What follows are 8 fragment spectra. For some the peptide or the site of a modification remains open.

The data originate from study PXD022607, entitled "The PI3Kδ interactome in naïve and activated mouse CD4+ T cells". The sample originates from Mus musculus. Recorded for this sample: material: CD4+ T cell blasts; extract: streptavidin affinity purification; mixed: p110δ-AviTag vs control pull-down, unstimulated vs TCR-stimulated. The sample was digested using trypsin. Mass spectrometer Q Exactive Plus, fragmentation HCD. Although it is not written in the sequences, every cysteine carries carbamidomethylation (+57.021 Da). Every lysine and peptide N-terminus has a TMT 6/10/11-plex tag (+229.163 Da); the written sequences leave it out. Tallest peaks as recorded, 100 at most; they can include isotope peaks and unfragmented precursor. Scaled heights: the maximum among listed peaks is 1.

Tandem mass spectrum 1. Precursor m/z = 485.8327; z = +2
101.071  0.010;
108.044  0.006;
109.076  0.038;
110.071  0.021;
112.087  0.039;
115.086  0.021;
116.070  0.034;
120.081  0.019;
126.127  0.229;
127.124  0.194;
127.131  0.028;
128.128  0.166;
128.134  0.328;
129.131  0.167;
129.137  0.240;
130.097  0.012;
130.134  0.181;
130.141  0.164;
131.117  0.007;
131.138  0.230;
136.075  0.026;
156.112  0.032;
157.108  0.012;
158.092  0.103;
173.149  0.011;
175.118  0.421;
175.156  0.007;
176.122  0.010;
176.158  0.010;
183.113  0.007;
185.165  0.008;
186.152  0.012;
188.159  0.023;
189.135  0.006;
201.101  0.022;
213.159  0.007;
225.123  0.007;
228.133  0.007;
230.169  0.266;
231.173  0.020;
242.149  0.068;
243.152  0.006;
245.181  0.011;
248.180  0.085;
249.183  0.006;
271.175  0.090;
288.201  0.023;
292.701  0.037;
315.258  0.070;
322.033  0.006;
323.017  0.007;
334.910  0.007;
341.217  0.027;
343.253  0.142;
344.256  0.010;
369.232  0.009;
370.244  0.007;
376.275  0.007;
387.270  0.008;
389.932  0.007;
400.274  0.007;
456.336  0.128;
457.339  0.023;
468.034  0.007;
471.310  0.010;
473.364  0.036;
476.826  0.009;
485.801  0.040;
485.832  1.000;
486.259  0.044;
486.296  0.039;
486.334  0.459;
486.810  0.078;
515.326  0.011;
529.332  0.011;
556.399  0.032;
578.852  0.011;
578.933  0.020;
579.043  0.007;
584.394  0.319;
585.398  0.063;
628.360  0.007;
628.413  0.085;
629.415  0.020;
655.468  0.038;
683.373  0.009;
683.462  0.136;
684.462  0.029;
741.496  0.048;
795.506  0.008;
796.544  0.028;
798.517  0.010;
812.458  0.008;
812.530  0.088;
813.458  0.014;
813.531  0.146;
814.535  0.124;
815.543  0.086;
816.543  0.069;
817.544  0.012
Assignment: ILGAVLR
Match probability: 0.25
Competing matches: LLGAVLR [0.25]; something else [0.50]
Mass alone cannot separate the I and L versions.
Observed mass: 969.651 Da
Peak labels for the first candidate: imm. R-NH3 = 112.087, reporter = 126.127, reporter = 127.124, reporter = 127.131, reporter = 128.128, reporter = 128.134, reporter = 129.131, reporter = 129.137, reporter = 130.134, reporter = 130.141, reporter = 131.138, y1-H2O = 157.108, y1-NH3 = 158.092, y1 = 175.118, y1+i = 176.122, internal-VL-CO = 185.165, internal-VL = 213.159, internal-GAV = 228.133, intact tag = 230.169, intact tag+i = 231.173, internal-LGA = 242.149, internal-LGA+i = 243.152, y2-NH3 = 271.175, y2 = 288.201, a1 = 315.258, internal-LGAV = 341.217, b1 = 343.253, b1+i = 344.256, y3-NH3 = 370.244, y3 = 387.270, b2 = 456.336, b2+i = 457.339, prec-H2O^2 = 476.826, prec^2 = 485.832, prec^2+i = 486.334, y5 = 515.326, a4 = 556.399, b4 = 584.394, b4+i = 585.398, y6 = 628.413, y6+i = 629.415, a5 = 655.468, b5 = 683.462, b5+i = 684.462, b6 = 796.544

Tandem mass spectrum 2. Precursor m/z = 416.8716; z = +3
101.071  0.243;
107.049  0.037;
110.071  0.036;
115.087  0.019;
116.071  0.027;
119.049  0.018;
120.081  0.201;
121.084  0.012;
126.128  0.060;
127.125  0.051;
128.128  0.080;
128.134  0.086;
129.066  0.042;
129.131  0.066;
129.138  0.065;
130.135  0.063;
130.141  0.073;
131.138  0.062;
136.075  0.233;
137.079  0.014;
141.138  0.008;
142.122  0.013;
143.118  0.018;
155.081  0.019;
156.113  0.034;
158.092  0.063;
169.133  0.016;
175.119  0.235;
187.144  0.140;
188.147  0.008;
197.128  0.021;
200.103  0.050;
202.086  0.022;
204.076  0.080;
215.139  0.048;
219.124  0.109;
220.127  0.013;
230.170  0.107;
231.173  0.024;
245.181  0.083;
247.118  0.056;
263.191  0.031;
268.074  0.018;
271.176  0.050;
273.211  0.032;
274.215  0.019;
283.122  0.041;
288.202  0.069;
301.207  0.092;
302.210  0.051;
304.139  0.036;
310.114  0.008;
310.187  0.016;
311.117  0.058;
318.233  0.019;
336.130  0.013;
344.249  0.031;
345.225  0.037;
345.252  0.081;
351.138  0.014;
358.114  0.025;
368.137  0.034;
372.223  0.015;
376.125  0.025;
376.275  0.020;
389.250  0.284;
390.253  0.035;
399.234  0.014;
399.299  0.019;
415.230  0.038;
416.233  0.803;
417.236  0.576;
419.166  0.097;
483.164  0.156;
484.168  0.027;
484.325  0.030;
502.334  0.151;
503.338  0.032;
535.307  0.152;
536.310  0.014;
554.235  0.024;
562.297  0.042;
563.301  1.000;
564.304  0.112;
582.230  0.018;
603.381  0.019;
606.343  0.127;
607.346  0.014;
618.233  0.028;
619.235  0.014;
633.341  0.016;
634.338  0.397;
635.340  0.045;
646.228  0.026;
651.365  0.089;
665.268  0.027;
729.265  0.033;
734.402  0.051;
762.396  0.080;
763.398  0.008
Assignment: no peptide assigned
Observed mass: 1247.593 Da

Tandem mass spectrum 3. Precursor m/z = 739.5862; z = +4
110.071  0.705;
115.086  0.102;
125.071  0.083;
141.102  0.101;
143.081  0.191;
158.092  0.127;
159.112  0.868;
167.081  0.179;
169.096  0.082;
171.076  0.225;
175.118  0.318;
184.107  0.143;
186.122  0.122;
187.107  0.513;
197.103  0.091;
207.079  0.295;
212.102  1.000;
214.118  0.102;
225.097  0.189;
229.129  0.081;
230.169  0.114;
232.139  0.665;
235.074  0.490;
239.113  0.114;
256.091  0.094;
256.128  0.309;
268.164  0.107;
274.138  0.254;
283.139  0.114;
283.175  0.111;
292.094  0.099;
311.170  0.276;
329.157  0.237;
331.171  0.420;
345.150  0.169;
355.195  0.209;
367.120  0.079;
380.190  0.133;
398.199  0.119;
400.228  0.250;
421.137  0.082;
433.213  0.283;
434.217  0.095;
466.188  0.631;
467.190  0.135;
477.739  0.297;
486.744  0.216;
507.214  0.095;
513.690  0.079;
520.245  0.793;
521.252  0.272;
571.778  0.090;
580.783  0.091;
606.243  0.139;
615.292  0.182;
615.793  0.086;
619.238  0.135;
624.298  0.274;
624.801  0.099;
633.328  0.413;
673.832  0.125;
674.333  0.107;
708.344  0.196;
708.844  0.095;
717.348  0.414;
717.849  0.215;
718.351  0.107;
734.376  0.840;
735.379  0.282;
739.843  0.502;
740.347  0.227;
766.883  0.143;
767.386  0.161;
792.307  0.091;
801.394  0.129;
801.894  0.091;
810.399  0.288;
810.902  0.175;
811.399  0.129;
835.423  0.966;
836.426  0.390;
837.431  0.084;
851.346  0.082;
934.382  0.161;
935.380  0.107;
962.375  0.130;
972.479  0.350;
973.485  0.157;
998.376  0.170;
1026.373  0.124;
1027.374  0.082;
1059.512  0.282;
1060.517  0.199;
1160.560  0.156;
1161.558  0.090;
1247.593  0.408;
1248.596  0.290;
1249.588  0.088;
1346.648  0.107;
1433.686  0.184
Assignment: no peptide assigned
Observed mass: 2954.316 Da

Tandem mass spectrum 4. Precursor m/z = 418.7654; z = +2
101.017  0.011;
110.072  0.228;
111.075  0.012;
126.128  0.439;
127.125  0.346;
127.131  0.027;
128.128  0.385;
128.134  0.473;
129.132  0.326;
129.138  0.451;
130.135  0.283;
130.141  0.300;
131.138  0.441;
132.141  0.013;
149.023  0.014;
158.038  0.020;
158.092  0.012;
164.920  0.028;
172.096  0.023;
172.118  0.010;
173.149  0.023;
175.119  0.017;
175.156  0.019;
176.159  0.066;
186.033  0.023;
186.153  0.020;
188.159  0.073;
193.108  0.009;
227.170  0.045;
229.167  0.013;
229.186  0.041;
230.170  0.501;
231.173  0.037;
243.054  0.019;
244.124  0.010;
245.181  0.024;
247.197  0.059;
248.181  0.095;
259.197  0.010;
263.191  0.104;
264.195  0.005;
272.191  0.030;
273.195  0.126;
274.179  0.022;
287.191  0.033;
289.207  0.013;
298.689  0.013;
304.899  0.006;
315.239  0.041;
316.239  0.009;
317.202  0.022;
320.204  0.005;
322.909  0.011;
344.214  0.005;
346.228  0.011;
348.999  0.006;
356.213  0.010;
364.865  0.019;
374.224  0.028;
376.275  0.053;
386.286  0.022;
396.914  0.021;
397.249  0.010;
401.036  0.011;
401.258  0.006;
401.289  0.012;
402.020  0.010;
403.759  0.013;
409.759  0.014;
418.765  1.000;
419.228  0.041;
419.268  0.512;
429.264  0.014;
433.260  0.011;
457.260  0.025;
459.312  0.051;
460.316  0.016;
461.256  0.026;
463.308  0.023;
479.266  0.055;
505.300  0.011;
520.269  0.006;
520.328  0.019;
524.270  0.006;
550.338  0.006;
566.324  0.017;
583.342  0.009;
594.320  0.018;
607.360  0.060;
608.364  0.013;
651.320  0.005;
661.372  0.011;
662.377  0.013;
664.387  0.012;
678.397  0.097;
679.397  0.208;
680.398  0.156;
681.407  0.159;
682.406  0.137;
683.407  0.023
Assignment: no peptide assigned
Observed mass: 835.516 Da

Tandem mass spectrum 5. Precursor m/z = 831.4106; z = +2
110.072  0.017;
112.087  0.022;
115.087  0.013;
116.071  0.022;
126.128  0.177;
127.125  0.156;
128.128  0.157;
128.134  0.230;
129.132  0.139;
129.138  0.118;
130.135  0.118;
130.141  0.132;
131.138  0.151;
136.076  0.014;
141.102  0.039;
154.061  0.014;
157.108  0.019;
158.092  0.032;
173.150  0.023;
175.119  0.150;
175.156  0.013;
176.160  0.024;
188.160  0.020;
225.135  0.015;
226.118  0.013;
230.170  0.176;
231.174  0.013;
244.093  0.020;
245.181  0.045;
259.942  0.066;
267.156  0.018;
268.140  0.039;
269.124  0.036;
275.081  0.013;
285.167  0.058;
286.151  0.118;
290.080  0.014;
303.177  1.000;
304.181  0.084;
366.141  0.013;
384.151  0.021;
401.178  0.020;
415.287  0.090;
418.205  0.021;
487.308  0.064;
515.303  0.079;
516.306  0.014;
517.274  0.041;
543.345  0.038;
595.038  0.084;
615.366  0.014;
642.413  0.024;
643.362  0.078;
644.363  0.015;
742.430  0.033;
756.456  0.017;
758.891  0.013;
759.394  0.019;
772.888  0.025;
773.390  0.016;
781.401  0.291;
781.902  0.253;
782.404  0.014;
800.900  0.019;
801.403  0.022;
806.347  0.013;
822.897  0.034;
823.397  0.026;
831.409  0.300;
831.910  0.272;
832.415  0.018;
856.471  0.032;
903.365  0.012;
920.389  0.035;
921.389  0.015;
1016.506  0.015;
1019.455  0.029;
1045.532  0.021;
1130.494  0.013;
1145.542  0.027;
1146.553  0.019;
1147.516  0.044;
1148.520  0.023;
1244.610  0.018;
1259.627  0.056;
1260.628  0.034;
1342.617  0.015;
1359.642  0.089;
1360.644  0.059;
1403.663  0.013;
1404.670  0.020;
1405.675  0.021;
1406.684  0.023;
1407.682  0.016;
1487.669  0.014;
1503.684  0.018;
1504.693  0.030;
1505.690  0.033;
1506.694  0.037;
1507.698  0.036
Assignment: no confident match
Observed mass: 1660.807 Da

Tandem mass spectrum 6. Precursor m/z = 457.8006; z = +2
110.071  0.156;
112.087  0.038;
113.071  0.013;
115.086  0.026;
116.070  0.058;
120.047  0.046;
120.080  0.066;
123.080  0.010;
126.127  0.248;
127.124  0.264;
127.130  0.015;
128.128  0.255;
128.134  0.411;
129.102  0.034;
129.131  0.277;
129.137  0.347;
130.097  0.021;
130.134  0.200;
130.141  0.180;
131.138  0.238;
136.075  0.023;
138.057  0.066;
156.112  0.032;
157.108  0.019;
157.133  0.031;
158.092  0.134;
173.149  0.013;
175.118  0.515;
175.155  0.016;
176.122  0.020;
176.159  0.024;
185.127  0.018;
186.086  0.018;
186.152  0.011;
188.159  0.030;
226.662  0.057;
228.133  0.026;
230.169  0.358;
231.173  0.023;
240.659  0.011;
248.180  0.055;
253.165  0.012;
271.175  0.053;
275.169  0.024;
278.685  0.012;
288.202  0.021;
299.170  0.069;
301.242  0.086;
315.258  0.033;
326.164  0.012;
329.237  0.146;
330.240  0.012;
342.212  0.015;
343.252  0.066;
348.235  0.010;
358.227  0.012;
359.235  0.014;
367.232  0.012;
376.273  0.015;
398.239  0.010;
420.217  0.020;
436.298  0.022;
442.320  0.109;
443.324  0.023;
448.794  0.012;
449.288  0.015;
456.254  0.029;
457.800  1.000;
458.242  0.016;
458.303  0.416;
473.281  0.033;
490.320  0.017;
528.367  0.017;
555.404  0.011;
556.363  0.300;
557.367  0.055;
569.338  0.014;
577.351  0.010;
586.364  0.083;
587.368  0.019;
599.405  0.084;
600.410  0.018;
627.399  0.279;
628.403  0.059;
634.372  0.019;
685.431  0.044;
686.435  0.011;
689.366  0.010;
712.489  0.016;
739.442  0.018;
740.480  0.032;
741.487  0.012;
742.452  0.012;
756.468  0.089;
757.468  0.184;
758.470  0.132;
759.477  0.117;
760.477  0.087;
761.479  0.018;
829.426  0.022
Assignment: not identified
Observed mass: 913.587 Da

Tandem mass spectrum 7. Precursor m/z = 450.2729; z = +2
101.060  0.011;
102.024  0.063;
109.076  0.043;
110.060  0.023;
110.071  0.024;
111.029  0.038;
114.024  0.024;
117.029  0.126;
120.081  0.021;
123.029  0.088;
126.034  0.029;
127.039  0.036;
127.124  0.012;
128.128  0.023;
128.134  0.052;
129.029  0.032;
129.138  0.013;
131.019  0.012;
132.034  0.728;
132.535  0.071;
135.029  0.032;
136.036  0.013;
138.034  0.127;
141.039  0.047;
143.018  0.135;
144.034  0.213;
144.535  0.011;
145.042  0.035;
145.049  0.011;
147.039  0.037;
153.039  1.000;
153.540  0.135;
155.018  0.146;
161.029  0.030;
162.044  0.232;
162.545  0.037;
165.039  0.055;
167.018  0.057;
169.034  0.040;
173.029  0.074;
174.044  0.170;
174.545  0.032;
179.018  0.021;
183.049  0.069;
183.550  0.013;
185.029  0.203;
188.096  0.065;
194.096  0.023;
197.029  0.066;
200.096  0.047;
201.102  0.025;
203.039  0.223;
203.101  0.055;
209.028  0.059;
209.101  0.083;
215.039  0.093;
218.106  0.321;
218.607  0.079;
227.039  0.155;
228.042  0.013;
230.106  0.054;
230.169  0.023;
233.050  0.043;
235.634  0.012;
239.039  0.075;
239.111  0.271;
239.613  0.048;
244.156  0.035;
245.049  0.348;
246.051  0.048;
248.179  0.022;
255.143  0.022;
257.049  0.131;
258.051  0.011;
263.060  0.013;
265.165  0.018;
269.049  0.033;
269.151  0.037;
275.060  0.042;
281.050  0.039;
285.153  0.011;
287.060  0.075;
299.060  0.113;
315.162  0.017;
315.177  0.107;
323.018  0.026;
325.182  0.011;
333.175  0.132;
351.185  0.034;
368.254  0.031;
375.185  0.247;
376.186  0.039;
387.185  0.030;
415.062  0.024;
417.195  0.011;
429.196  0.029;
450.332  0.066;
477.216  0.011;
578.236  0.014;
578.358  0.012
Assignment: no reliable match
Observed mass: 898.531 Da

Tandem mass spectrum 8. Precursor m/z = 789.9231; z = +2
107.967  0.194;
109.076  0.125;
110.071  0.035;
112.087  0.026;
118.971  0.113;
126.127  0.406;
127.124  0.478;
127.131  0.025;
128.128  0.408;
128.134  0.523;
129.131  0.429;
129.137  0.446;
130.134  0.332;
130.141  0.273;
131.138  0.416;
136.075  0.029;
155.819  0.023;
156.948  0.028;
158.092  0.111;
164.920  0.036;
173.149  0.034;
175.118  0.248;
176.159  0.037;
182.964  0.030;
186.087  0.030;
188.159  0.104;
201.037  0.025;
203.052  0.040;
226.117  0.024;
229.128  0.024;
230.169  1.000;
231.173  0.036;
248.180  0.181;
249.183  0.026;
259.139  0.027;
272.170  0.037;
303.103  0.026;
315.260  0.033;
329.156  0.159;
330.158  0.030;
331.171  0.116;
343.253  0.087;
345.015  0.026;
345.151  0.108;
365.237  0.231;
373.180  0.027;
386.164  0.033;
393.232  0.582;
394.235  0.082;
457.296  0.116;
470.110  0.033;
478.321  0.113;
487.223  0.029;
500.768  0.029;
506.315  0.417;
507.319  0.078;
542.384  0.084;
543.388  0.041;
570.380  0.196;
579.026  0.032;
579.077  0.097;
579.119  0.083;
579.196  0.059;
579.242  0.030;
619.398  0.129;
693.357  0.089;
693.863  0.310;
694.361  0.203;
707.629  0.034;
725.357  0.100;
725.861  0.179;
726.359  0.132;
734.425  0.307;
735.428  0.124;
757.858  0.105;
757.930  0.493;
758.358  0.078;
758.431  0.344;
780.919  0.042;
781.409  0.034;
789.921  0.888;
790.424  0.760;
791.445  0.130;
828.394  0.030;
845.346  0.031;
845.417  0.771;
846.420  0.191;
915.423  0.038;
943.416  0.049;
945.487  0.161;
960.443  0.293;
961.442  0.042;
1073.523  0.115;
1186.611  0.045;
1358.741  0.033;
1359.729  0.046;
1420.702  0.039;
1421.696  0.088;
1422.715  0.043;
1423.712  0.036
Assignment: no confident match
Observed mass: 1577.832 Da